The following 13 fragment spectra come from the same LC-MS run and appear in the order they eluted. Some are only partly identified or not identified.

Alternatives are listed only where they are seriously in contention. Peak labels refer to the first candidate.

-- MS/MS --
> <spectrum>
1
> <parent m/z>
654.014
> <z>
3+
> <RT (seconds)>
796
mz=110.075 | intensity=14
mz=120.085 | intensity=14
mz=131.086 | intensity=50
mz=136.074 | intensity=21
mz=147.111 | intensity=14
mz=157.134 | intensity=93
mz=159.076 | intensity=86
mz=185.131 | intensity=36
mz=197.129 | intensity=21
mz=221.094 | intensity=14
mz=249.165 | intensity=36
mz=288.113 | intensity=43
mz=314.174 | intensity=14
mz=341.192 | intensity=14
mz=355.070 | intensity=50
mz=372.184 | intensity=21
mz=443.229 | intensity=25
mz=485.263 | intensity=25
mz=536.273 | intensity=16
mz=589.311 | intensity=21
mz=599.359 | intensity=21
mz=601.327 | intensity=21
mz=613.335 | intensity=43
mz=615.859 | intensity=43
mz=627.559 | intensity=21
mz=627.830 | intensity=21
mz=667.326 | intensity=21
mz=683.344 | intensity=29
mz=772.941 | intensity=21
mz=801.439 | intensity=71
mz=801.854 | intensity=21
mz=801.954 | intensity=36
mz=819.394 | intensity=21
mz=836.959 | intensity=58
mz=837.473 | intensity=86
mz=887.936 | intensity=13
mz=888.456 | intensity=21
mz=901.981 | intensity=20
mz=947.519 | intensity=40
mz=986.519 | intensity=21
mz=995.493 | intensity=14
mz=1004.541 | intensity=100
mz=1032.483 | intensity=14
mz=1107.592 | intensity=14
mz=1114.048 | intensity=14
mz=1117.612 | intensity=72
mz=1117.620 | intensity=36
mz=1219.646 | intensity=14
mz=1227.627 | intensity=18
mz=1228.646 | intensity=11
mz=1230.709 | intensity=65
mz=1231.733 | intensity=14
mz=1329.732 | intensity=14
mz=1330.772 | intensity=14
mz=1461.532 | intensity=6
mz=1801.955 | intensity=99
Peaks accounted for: 147.11 [y1] | 159.08 [b2] | 288.11 [b3] | 372.18 [int(GNTV)] | 601.33 [y19+++] | 615.86 [y13++] | 772.94 [y16++] | 801.44 [y17++] | 836.96 [y18++] | 947.52 [y10] | 986.52 [y11-H2O] | 1004.54 [y11] | 1117.62 [y12] | 1230.71 [y13] | 1801.96 [y19]
Proposed peptide: SAEAGNTVIIGGGDTATVAKK (probable)
Modified residues: none; Formula: C82H142N24O31

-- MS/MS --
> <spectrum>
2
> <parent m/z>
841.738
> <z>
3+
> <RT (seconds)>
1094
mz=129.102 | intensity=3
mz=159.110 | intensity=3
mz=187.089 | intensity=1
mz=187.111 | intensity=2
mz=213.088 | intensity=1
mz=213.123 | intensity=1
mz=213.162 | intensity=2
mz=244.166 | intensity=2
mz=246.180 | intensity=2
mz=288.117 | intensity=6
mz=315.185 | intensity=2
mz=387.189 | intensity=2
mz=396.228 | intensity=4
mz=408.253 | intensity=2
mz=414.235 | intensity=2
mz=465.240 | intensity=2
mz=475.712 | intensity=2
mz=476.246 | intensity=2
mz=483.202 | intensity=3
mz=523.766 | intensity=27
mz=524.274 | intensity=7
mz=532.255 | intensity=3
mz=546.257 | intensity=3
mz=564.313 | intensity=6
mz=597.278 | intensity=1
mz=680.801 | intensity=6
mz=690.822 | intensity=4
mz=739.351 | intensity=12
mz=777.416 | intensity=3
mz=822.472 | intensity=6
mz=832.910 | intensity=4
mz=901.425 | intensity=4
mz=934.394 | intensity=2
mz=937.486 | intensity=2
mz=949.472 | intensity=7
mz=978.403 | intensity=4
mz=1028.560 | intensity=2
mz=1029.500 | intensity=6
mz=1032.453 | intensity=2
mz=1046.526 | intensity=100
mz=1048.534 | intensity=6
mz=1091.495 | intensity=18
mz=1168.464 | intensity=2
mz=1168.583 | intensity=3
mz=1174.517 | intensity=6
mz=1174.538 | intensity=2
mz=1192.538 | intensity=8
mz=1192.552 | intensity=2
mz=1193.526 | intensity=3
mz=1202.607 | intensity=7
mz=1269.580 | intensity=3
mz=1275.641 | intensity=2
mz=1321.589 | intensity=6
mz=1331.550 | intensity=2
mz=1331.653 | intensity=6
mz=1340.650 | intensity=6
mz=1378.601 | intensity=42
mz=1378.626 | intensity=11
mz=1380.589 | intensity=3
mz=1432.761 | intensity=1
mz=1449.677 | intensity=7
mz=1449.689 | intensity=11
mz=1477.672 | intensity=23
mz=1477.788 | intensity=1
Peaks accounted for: 129.10 [y1-H2O] | 159.11 [a2] | 246.18 [y2] | 523.77 [y10++] | 564.31 [y5] | 949.47 [y9] | 1029.50 [y10-NH3] | 1046.53 [y10] | 1449.68 [a13] | 1477.67 [b13]
Proposed peptide: SVEM(ox)HHEQLAEGLPGDNVGFNVK (probable)
Modified residues: oxidation on M4; Formula: C108H167N31O37S

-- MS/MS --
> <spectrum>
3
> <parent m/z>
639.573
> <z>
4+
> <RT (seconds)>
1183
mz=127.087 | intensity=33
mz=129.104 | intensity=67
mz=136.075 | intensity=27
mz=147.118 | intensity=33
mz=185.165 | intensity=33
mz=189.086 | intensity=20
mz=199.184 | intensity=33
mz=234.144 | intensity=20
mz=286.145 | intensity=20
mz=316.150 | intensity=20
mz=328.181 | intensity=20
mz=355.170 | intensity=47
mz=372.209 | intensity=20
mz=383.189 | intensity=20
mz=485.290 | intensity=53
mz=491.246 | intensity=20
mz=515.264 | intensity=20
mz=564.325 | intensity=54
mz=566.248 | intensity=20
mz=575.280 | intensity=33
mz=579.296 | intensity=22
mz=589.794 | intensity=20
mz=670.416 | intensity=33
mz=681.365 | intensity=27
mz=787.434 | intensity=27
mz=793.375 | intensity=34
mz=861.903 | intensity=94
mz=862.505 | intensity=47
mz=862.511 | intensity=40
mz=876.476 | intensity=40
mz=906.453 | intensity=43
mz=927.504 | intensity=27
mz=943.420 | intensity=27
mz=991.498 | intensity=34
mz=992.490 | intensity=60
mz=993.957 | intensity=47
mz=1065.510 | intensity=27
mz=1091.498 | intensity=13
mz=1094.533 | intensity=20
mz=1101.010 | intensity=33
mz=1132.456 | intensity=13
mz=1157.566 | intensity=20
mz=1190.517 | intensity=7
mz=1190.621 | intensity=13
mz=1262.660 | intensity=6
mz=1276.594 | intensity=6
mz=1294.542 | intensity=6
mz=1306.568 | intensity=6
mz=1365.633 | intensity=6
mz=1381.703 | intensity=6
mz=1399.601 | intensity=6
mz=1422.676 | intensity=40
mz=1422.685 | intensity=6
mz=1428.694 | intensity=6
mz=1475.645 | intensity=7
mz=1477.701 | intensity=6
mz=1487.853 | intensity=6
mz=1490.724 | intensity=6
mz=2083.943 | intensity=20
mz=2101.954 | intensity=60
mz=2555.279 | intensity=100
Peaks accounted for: 129.10 [y1-H2O] | 136.08 [Y immonium] | 234.14 [y2] | 316.15 [int(VDT)] | 670.42 [b6] | 681.37 [y6] | 861.90 [y18++] | 943.42 [y19++] | 993.96 [y20++] | 1101.01 [y22++] | 1157.57 [y12] | 1190.62 [b11] | 1276.59 [y13-H2O] | 1365.63 [y14] | 1381.70 [b13-NH3] | 1422.68 [y15] | 2083.94 [y21-H2O] | 2101.95 [y21] | 2555.28 [precursor]
Proposed peptide: KIIVDTYGGWGAHGGGAFSGKDFSK (probable)
Modified residues: none; Formula: C117H171N31O34

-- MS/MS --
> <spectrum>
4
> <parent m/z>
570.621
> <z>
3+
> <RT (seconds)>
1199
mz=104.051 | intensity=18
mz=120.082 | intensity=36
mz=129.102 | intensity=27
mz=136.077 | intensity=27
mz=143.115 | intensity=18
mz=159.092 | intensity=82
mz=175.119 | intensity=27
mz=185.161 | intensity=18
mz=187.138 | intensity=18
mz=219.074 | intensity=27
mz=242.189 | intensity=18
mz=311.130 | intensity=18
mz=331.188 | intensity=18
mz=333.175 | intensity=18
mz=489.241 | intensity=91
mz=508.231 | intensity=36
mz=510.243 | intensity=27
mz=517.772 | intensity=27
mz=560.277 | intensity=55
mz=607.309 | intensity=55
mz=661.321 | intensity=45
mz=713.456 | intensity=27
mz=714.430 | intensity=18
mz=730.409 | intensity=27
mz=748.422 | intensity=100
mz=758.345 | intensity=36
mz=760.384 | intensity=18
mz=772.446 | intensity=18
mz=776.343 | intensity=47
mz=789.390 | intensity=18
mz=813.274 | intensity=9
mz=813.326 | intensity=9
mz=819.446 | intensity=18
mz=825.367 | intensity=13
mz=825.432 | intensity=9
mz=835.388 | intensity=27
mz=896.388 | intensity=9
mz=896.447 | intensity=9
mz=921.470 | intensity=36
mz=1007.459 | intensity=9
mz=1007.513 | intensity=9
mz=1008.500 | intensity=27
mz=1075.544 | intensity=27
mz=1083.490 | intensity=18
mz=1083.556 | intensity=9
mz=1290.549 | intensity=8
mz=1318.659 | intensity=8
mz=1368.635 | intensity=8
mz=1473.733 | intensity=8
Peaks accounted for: 136.08 [Y immonium] | 159.09 [W immonium] | 175.12 [y1] | 489.24 [y4] | 560.28 [y5] | 661.32 [y6] | 730.41 [b6-H2O] | 748.42 [b6] | 758.35 [y7-H2O] | 776.34 [y7]
Proposed peptide: TIKYEIWDTAGQER (probable)
Modified residues: none; Formula: C76H116N20O25

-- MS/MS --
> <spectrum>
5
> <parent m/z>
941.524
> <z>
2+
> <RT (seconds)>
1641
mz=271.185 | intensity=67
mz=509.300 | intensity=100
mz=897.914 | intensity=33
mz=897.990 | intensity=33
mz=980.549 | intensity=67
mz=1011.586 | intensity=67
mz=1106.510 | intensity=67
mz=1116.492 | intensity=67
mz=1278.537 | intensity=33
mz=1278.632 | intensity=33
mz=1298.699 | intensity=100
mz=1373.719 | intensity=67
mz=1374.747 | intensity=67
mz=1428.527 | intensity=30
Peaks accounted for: 509.30 [y5] | 1298.70 [y13] | 1373.72 [b13]
Proposed peptide: DNKLIGNFTLSGIPPAPK (uncertain)

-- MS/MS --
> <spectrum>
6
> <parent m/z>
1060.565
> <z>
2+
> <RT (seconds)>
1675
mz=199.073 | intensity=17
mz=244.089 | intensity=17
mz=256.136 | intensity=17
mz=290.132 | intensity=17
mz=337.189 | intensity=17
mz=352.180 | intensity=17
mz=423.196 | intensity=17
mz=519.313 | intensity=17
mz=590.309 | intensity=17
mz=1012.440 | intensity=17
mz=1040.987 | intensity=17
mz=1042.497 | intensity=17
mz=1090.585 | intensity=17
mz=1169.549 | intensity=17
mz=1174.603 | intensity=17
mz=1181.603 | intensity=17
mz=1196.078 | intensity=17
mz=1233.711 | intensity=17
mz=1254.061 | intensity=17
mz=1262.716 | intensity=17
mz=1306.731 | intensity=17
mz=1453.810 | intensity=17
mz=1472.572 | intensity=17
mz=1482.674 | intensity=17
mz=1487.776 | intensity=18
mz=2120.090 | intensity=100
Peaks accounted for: 1181.60 [b12] | 1306.73 [y14] | 1453.81 [y15]
Proposed peptide: STHLLDFGPGGVSGLGVLTHR (uncertain)

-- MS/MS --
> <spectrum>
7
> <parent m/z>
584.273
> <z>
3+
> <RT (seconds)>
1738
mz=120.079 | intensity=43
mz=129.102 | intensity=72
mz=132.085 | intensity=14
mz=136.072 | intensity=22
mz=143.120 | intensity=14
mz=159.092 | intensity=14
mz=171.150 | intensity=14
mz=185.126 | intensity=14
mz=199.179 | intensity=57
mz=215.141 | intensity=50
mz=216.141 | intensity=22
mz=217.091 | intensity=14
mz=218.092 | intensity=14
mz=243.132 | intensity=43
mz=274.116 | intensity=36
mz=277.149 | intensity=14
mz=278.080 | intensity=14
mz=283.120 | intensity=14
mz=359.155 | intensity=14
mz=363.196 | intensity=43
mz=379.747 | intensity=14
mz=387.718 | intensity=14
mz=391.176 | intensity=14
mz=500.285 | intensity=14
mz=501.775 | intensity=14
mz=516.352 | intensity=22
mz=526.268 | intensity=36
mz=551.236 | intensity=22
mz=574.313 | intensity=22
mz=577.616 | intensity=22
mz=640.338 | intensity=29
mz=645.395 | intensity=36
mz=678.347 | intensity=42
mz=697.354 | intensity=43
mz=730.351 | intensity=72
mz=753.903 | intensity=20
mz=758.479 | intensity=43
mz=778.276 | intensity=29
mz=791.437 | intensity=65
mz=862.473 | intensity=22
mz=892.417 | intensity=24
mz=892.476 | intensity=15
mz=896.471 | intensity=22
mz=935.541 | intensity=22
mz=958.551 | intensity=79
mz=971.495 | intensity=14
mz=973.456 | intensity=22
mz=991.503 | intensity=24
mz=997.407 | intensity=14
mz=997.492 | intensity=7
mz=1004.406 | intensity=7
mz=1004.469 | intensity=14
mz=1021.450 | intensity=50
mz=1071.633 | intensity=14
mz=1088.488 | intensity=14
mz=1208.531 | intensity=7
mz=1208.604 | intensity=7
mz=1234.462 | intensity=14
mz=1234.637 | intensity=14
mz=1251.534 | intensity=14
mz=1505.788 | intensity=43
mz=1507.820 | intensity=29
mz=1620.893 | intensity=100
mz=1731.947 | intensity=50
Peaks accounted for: 120.08 [F immonium] | 159.09 [W immonium] | 199.18 [a2] | 363.20 [y3] | 500.29 [b4] | 526.27 [y4] | 730.35 [y6] | 892.42 [b7] | 973.46 [y8] | 1021.45 [b8] | 1208.53 [b10-NH3] | 1251.53 [y10]
Proposed peptide: LISWYDNEFGYSTR (probable)
Modified residues: none; Formula: C81H111N19O25
Further peaks fit a co-eluting peptide: KSLADYIAELELKQK/3 at m/z 583.66, with 516.35 [y4] | 645.40 [y5] | 678.35 [b6] | 758.48 [y6] | 958.55 [y8] | 991.50 [b9] | 1071.63 [y9]

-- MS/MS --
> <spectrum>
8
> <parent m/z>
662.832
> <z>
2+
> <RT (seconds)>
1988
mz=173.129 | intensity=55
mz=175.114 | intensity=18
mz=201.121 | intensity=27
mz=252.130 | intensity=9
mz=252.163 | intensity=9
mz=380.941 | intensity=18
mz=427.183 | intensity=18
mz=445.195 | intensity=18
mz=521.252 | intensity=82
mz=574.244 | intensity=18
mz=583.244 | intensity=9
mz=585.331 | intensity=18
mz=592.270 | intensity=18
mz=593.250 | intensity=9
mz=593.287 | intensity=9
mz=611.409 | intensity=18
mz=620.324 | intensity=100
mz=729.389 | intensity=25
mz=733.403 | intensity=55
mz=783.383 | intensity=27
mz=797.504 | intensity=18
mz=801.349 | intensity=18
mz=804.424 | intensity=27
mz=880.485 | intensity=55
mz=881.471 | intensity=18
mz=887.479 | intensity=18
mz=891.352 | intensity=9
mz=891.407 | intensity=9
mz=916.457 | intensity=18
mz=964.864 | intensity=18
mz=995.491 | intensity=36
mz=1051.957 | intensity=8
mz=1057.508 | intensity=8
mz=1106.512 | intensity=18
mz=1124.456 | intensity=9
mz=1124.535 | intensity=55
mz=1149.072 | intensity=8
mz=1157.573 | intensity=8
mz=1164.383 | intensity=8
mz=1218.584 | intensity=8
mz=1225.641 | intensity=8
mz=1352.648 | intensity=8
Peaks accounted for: 173.13 [a2] | 201.12 [b2] | 427.18 [b4-H2O] | 445.20 [b4] | 521.25 [y4] | 574.24 [b5-H2O] | 592.27 [b5] | 620.32 [y5] | 733.40 [y6] | 804.42 [b7] | 880.49 [y7] | 995.49 [y8] | 1106.51 [y9-H2O] | 1124.54 [y9]
Proposed peptide: SLEDFLVSMQR (secure)
Modified residues: none; Formula: C57H93N15O19S

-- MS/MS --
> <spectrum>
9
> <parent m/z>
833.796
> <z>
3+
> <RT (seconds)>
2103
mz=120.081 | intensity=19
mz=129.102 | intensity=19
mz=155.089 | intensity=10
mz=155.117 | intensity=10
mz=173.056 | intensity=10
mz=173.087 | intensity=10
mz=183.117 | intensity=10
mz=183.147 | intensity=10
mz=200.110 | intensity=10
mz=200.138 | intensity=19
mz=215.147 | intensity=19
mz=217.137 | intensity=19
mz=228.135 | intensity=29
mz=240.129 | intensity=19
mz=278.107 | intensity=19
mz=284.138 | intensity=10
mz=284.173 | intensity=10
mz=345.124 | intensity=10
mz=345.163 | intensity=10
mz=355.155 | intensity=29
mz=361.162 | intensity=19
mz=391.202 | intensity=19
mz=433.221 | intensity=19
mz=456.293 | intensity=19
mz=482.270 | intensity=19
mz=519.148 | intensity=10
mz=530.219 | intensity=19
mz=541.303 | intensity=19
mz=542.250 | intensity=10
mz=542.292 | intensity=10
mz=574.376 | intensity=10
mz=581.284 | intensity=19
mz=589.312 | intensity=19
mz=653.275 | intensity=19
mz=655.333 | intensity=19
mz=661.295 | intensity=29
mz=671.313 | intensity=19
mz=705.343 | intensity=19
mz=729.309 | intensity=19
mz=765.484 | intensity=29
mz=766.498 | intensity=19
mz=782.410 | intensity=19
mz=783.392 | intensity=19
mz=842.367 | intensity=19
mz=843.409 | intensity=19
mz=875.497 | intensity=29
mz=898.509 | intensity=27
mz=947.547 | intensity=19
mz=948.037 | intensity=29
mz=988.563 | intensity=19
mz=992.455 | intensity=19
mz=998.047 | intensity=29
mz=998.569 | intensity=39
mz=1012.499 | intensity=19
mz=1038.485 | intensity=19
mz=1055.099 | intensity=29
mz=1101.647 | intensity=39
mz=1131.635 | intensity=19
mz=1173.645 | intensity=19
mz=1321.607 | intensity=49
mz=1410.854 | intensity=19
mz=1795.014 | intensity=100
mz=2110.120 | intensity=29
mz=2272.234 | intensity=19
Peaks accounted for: 120.08 [F immonium] | 200.14 [a2] | 228.14 [b2] | 391.20 [b3] | 705.34 [b6] | 947.55 [y18++] | 988.56 [y8] | 1055.10 [y20++] | 1101.65 [y9] | 1410.85 [y12] | 1795.01 [y17] | 2272.23 [y21]
Proposed peptide: INYNTVGGVNGPLVILDNVKFPR (probable)
Modified residues: none; Formula: C114H183N31O32

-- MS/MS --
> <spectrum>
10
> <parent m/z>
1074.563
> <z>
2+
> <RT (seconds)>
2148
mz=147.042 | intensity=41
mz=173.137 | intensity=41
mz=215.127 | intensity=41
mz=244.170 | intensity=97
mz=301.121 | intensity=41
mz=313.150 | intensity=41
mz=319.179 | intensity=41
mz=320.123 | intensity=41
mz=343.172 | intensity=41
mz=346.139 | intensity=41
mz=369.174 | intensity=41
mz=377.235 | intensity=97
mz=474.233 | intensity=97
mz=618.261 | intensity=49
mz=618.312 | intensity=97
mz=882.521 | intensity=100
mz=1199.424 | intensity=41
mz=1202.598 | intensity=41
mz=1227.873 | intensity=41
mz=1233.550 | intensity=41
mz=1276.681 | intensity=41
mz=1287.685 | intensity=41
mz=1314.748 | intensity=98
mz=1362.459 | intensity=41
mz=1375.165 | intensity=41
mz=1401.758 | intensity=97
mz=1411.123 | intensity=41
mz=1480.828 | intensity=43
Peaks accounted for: 244.17 [y2] | 882.52 [y8] | 1314.75 [y12] | 1401.76 [y13]
Proposed peptide: ISGFNVESPTSFPVESLIPK (uncertain)

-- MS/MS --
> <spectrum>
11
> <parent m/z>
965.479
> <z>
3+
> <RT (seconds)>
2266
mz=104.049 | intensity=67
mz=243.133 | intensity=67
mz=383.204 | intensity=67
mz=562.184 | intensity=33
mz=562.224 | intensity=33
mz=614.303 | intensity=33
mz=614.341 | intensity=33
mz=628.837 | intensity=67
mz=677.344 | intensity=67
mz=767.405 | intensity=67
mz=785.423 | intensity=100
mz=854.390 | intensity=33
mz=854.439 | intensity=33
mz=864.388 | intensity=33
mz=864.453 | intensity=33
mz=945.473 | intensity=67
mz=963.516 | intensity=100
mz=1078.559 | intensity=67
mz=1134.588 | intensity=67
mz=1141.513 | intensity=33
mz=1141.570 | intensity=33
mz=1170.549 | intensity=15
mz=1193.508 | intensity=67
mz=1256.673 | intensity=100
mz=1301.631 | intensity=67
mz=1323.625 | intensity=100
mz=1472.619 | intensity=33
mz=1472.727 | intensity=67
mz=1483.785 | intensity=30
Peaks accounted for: 767.41 [b8-H2O] | 785.42 [b8] | 864.45 [y8] | 963.52 [y9] | 1078.56 [y10] | 1256.67 [b12] | 1323.63 [y12] | 1472.73 [b14]
Proposed peptide: VLSANTQAPFNIESVMNDVDVSSSLTR (uncertain)

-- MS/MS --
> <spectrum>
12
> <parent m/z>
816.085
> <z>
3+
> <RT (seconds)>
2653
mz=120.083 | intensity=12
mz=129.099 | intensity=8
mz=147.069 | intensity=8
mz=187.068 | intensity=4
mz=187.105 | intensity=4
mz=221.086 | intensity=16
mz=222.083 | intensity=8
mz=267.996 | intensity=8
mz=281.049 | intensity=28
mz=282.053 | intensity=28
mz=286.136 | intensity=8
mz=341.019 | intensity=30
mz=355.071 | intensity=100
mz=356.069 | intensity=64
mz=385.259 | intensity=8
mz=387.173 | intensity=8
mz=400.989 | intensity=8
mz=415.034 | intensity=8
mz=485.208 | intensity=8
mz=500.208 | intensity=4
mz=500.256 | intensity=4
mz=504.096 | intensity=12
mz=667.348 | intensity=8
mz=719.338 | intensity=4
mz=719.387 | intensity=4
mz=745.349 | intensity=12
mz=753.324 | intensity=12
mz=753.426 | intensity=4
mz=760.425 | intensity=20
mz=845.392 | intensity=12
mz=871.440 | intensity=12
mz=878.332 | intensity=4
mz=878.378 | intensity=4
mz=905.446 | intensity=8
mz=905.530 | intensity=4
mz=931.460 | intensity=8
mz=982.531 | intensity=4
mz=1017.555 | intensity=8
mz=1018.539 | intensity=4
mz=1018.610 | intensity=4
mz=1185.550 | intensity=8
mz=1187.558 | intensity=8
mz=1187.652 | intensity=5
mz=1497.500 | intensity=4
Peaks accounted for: 120.08 [F immonium] | 385.26 [y3] | 667.35 [b7-H2O] | 871.44 [b8] | 1017.56 [y9] | 1187.65 [y11]
Proposed peptide: SIEGVAQWPYQAVADAFEVIPR (uncertain)

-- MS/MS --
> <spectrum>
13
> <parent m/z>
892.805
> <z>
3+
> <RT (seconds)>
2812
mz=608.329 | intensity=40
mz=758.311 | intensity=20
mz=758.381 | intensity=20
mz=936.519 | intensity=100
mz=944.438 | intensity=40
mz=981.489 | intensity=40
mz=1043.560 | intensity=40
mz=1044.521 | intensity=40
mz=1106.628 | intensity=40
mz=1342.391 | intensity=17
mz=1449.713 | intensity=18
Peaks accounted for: 608.33 [y5] | 758.38 [b8] | 936.52 [y9] | 944.44 [b9] | 1043.56 [y22-H2O++] | 1106.63 [y11]
Proposed peptide: TADLTAGQWVAISGAAGGLGSLAVQYAK (uncertain)

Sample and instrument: Conditions of this sample: organism: Schwanniomyces etchellsii; strain: CECT 11406; material: yeast cells. Proteins were proteolysed with trypsin. Mass spectrometer used: TripleTOF 6600+.